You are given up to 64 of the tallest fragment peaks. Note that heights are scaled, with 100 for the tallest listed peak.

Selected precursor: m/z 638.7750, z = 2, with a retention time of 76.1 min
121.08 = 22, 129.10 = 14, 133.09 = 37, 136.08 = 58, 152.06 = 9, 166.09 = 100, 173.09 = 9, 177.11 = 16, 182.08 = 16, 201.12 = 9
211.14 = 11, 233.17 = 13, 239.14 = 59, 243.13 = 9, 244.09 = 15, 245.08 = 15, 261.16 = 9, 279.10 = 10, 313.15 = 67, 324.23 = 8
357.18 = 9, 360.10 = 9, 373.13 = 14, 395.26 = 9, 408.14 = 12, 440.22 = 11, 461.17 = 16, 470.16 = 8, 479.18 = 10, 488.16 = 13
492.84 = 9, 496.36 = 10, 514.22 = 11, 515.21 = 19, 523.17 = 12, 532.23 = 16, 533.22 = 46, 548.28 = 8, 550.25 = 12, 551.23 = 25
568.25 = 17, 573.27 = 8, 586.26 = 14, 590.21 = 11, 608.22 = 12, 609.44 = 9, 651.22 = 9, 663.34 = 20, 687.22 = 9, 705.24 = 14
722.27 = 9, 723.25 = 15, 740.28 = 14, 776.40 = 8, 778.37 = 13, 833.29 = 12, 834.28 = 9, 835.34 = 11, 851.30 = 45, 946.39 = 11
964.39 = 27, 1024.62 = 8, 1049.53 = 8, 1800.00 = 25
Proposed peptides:
1) EAYDEDQLFF, probability 99%
Chemical formula: C59H77N11O21
Precursor error: +4.6 ppm
Backbone bonds with an ion: 6 of 9
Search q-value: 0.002
Source protein: HLA class II histocompatibility antigen, DM alpha chain (HLA-DMA, P28067)
Position in protein: 61-70
Matched peaks: imm Y 136.08; y1 166.09; a2 173.09; y2 313.15; internal DQL 357.18; internal DED 360.10; internal EDQ 373.13; internal YDE 408.14; b4-H2O 461.17; b4 479.18; internal DEDQ 488.16; internal YDED 523.17; b5-H2O 590.21; b5 608.22; b6-H2O 705.24; b6 723.25; b7-H2O 833.29; b7-NH3 834.28; b7 851.30; b8-H2O 946.39; b8 964.39

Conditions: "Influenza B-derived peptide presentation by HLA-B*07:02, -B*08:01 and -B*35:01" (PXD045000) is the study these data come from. In terms of species, the sample is from Homo sapiens. The sample: strain: C1R.B*35:01; material: B-lymphoblastoid cells; genotype: transfected with HLA-B*35:01; treatment: uninfected; extract: HLA class I peptides immunopurified with W6/32 antibody; fraction: pool 2. No protease was used to prepare these peptides. The spectra were recorded on Q Exactive.